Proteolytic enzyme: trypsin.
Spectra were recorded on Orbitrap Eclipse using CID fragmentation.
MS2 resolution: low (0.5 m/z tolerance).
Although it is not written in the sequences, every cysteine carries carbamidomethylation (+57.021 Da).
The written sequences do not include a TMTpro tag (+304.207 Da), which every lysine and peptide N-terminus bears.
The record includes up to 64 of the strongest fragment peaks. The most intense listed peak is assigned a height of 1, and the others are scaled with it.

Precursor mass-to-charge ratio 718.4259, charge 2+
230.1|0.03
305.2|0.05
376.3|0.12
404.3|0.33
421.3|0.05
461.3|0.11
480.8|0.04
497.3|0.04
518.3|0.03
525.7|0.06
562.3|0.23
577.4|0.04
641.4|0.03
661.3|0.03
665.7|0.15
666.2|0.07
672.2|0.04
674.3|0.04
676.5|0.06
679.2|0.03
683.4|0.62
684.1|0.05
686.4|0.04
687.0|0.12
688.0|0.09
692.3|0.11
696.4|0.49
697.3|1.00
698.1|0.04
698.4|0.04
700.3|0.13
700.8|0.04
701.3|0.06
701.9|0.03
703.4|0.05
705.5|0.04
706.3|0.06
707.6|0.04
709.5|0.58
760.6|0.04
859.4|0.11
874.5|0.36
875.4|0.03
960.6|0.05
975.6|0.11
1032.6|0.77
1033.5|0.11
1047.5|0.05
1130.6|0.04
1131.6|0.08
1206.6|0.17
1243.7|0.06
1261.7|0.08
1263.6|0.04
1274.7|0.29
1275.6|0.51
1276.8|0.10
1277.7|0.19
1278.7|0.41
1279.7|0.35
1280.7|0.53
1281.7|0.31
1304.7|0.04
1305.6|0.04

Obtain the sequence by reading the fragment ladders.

The precursor ion (m/z 718.4259, charge 2+) has a neutral mass of 1434.837 Da.

Beginning at water plus a proton (19.018), read the y ions from the C-terminus:
y ion 577.4: +558.4 = an open gap
y ion 874.5: +297.1 = a gap that may be C(+57.02) + H (this step gives no order)
y ion 975.6: +101.1 = T
y ion 1032.6: +57.0 = G
Remaining mass between the last y ion and MH+: 403.2 = V with the terminal +304.21

From a start of one proton (1.007), the b ions read from the N-terminal end:
b1 404.3: +403.3 = V with the terminal +304.21
b2 461.3: +57.0 = G
b3 562.3: +101.0 = T
b5 760.6: +198.3 = a gap that may be P + T, or V + V (this step gives no order)
b6 859.4: +98.8 = V
b7 960.6: +101.2 = T
b8 1047.5: +86.9 = S
b10 1261.7: +214.2 = a gap that may be D + V, or L/I + T (this step gives no order)
Spacing between the final b ion and MH+ minus water: 156.1 = R

The steps fix VGT<198.3>VTS<214.2>R, where a mass stands for residues that they leave open.

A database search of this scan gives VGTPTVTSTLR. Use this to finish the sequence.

198.3 = PT (calculated 198.100)
214.2 = TL (calculated 214.132)
Whole peptide: calculated 1434.837 Da, measured 1434.837.

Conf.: 99%
Annotation:
- y10, 1032.6
- p-H2O²⁺, 709.5
- y8, 874.5
- b1, 404.3
- b3, 562.3
- a1, 376.3
- b2, 461.3
- y9, 975.6
- y10 13C, 1033.5
- b6, 859.4
- b10, 1261.7
- b10-H2O, 1243.7
- b7, 960.6
- b8, 1047.5
- b9-H2O, 1130.6
- y5, 577.4
- b5, 760.6
- y8 13C, 875.4
- b4-H2O, 641.4